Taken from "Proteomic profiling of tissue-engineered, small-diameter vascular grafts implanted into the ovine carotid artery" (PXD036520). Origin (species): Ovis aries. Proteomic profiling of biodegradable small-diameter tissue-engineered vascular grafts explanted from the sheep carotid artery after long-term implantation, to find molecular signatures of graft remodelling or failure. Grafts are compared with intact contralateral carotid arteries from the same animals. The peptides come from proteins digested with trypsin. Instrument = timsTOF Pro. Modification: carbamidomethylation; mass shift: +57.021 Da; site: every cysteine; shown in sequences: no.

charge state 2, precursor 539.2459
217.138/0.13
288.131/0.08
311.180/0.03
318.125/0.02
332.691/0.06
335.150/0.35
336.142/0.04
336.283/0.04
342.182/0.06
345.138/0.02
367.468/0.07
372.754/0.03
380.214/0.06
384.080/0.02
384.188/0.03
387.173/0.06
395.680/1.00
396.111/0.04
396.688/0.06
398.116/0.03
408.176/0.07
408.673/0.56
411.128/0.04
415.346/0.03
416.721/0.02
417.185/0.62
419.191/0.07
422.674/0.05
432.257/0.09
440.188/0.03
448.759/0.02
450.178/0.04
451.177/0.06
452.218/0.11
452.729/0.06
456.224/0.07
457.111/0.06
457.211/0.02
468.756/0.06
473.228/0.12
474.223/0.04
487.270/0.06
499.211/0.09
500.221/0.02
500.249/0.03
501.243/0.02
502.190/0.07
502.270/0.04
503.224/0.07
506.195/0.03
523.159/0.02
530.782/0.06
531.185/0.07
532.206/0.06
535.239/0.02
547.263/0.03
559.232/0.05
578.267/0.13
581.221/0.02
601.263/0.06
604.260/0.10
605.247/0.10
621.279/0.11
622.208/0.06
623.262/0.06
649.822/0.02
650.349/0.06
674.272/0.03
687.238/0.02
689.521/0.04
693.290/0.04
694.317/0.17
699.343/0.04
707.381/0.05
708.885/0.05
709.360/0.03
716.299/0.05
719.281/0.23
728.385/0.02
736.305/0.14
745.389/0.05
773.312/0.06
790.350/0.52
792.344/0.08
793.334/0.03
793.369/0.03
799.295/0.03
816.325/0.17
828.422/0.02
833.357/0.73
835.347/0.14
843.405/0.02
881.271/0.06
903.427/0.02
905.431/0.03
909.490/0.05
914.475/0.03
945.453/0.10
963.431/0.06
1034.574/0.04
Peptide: MLPDK(carb)DCR (90%)
Modifications: carbamylation on K5
Chemical formula: C42H72N14O15S2
Theoretical neutral mass: 1076.4743 Da
Precursor error: +2.7 ppm
Intensity explained: 38%
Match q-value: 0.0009
Measured neutral mass: 1076.477 Da
Residues whose order the peaks leave open: M1-L2, C7-R8
Peak identities:
  217.138 a2
  318.125 y2-NH3
  335.150 y2
  342.182 b3
  384.188 PDK(carb) internal
  408.176 y6-H2O^2
  408.673 y6-NH3^2
  417.185 y6^2
  450.178 y3
  457.211 b4
  499.211 PDK(carb)D internal
  604.260 y4-NH3
  621.279 y4
  719.281 y5-NH3
  736.305 y5
  816.325 y6-NH3
  833.357 y6